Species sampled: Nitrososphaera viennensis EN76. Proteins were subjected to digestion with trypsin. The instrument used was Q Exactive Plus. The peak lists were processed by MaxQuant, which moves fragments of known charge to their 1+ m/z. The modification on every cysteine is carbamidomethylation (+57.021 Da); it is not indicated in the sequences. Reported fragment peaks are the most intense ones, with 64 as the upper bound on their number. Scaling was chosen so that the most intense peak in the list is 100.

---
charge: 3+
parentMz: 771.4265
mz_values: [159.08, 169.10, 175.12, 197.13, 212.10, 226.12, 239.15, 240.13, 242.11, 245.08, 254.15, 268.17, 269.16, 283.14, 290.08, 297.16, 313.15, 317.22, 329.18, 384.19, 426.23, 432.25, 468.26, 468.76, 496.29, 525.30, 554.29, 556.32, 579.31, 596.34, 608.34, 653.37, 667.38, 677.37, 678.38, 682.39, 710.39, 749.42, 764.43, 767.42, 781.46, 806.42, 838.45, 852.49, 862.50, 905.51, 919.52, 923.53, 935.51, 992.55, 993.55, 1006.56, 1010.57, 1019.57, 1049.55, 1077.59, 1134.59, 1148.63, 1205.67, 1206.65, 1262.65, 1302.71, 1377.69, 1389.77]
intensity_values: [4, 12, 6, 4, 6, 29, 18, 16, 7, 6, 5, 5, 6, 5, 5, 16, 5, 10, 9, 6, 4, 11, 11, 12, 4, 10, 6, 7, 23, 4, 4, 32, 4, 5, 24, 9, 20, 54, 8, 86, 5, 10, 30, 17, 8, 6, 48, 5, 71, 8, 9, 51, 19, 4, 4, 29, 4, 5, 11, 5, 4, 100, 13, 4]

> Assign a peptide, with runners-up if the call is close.
QKPVATGVAASPGAASGIAVFDVAK
Confidence in the match: 0.99

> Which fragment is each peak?
y3 = 317.22, y4 = 432.25, y5 = 579.31, y6 = 678.38, y7 = 749.42, y8 = 862.50, y9 = 919.52, y10 = 1006.56, y11 = 1077.59, y12 = 1148.63, y14 = 1302.71, b7 = 682.39, b8 = 781.46, b9 = 852.49, b10 = 923.53, b11 = 1010.57, b2-H2O = 239.15, b2-NH3 = 240.13, b3-NH3 2+ = 169.10, b5-NH3 2+ = 254.15, b6-NH3 = 608.34, b8-NH3 = 764.43, b11-H2O = 992.55, internal TG = 159.08, internal PV = 197.13, internal PGA = 226.12, internal SPG = 242.11, internal PVA = 268.17, internal PGAA = 297.16, internal ASPG = 313.15, internal VATG = 329.18, internal PGAAS = 384.19, internal PVATG = 426.23, internal PVATGV = 525.30, b11-H2O isotope = 993.55

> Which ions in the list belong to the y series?
y3, y4, y5, y6, y7, y8, y9, y10, y11, y12 and y14.